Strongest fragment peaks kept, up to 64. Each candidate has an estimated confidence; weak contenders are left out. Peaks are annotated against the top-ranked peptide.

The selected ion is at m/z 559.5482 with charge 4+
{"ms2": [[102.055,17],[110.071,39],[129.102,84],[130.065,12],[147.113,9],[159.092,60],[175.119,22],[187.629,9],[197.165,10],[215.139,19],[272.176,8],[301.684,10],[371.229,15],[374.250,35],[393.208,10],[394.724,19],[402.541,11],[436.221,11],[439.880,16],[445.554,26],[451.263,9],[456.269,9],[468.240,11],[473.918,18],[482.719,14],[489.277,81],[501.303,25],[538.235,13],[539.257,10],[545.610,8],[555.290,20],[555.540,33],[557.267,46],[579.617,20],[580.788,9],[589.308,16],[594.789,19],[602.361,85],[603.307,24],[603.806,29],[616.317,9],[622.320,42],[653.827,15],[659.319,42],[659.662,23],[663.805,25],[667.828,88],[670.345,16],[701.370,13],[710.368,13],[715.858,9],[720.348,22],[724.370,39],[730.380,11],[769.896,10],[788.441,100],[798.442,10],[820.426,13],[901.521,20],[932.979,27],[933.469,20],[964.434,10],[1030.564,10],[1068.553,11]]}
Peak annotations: 175.119 [y1 +R]; 374.250 [y3 +AK]; 187.629 [y3++]; 489.277 [y4 +D]; 602.361 [y5 +L]; 301.684 [y5++]; 788.441 [y6 +W]; 394.724 [y6++]; 901.521 [y7 +I]; 451.263 [y7++]; 1030.564 [y8 +E]; 701.370 [y11++ +AYH]; 769.896 [y12++ +H]; 820.426 [y13++ +T]; 932.979 [y15++ +PQ]; 622.320 [y15+++]; 371.229 [b3 +KLE]; 1068.553 [b9]; 603.307 [b10++ +H]; 402.541 [b10+++]; 667.828 [b11++ +E]; 445.554 [b11+++]; 724.370 [b12++ +I]; 594.789 [b10-NH3++]; 659.319 [b11-NH3++]; 715.858 [b12-NH3++]; 555.290 [prec-NH3++++]; 102.055 [immonium E]; 110.071 [immonium H]; 159.092 [immonium W]; 555.540 [prec-NH3++++ isotope]; 603.806 [b10++ isotope]
Possible identities:
- KLEPQTHAYHEIWLDAKR [confident]
Modifications: none | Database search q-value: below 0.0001 | Source protein: Sulfite reductase (NADPH) (Amuc_1294, B2URN3) | Precursor neutral mass: 2234.164 Da | Order taken from the database: K1-E3, P4-Q5, A8-Y9, A16-K17

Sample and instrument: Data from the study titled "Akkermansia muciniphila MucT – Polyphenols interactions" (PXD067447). The sample was obtained from Akkermansia muciniphila ATCC BAA-835. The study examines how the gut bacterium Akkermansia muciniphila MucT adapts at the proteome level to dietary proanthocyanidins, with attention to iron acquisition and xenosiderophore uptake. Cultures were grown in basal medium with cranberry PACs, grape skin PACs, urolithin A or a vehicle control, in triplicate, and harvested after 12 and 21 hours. The digesting enzyme was trypsin. Precursors were fragmented using HCD; instrument: Orbitrap Exploris 480.